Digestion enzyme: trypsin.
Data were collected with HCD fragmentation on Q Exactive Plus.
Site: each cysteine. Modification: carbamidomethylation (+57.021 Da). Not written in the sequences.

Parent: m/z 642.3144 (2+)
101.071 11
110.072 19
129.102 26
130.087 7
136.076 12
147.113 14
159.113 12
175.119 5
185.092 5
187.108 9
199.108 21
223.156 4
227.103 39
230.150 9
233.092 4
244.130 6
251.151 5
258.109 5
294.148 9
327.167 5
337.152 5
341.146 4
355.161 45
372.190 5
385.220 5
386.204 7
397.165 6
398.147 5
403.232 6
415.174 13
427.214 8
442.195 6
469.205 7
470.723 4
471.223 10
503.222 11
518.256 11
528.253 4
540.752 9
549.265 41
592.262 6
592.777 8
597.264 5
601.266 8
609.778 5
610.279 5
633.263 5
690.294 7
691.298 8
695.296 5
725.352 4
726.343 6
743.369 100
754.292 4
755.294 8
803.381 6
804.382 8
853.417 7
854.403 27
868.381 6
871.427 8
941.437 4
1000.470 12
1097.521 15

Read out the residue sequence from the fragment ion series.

From precursor m/z 642.3144 and charge 2+, the neutral mass comes to 1282.614 Da.

The y series goes from the C-terminus, and its starting value is water plus a proton (19.018):
y1 147.113: +128.095 = K
y3 403.232: +256.119 = maybe Q + Q
y4 518.256: +115.024 = D
y6 743.369: +225.113 = a gap (could be P + Q, in either order)
y7 871.427: +128.058 = Q
y8 1000.470: +129.043 = E
y9 1097.521: +97.051 = P
Last y ion to whole peptide (MH+): 186.10 = a gap (could be S + V, in either order)

That gives <186.10>PEQ<225.113>D<256.119>K; these steps do not settle the rest.

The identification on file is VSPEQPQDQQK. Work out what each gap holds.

186.10 = VS (calculated 186.100)
225.113 = PQ (calculated 225.111)
256.119 = QQ (calculated 256.117)
Total: 1282.615 Da calculated, 1282.614 Da from the precursor.

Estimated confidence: very high
Matched peaks:
101.071	imm(Q)
129.102	y1-H2O
130.087	y1-NH3
147.113	y1
159.113	a2
185.092	SP internal
187.108	b2
199.108	PE-CO internal
227.103	PE internal
258.109	EQ internal
337.152	PEQ-H2O internal
341.146	PQD internal
355.161	PEQ internal
372.190	y6++
385.220	y3-H2O
386.204	y3-NH3
403.232	y3
427.214	y7-H2O++
442.195	SPEQ internal
469.205	QPQD internal
518.256	y4
540.752	y9-NH3++
549.265	y9++
592.777	y10++
597.264	PQDQQ internal
695.296	PEQPQD internal
725.352	y6-H2O
726.343	y6-NH3
743.369	y6
853.417	y7-H2O
854.403	y7-NH3
871.427	y7
1000.470	y8
1097.521	y9